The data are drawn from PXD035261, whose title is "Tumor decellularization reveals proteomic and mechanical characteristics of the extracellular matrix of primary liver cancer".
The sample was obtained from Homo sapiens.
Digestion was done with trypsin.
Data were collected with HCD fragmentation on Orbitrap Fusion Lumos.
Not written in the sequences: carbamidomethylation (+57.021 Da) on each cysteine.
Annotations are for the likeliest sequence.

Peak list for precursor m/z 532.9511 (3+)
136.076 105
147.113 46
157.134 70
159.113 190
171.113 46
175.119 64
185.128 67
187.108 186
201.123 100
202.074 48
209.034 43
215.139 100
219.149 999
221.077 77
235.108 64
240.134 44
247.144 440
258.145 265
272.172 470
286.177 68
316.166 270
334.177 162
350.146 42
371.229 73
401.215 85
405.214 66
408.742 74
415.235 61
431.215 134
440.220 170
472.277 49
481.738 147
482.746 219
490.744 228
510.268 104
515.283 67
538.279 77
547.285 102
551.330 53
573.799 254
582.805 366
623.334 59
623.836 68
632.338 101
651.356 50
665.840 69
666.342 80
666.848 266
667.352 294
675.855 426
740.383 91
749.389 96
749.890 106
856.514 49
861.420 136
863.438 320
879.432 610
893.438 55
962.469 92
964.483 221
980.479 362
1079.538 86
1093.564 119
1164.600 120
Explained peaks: 175.119 y1 | 272.172 y2 | 401.215 y3 | 651.356 y5 | 879.432 y7 | 440.220 y7++ | 980.479 y8 | 490.744 y8++ | 1093.564 y9 | 547.285 y9++ | 1164.600 y10 | 582.805 y10++ | 632.338 y11++ | 675.855 y12++ | 749.389 y13++ | 247.144 b2 | 334.177 b3 | 861.420 y7-H2O | 431.215 y7-H2O++ | 962.469 y8-H2O | 481.738 y8-H2O++ | 538.279 y9-H2O++ | 573.799 y10-H2O++ | 623.334 y11-H2O++ | 666.848 y12-H2O++ | 740.383 y13-H2O++ | 316.166 b3-H2O | 415.235 b4-H2O | 219.149 a2 | 157.134 int(AI-CO) | 159.113 int(SV-CO) | 171.113 int(VA) | 185.128 int(AI) | 187.108 int(SV) | 215.139 int(IT) | 235.108 int(FS) | 240.134 int(SVA-H2O) | 258.145 int(SVA) | 286.177 int(AIT) | 371.229 int(SVAI) | 405.214 int(FSVA) | 623.836 y11-H2O++ M+1 | 667.352 y12-H2O++ M+1 | 749.890 y13++ M+1
What it could be: {"VFSVAITP(ox)DHLEPR": "low", "VFSVAITPDH(ox)LEPR": "very low"}